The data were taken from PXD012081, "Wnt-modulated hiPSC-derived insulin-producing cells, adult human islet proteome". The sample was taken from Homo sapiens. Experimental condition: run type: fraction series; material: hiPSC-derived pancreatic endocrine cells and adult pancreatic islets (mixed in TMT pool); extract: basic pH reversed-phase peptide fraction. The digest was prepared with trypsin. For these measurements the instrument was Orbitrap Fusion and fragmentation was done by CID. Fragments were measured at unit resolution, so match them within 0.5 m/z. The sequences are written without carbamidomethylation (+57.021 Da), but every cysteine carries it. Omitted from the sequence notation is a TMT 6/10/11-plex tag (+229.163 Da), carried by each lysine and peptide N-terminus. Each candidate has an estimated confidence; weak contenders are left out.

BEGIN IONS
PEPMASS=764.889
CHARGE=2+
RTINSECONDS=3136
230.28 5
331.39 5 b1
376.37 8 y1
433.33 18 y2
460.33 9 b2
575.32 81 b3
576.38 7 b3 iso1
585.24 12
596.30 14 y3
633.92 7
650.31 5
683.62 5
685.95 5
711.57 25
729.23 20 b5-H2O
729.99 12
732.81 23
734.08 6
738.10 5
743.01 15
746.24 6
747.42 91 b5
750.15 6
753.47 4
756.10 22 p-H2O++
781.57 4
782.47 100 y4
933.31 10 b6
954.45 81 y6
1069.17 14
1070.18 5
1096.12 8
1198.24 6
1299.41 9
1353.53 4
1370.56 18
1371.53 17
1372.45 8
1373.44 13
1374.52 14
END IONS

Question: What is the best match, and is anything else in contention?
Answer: TEDGDWYGK
Match confidence: 99%

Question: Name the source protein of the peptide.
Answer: Schlafen family member 5 (SLFN5, Q08AF3), residues 656 to 664; number of other genes with the same peptide: 1.

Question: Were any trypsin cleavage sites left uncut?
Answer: None present.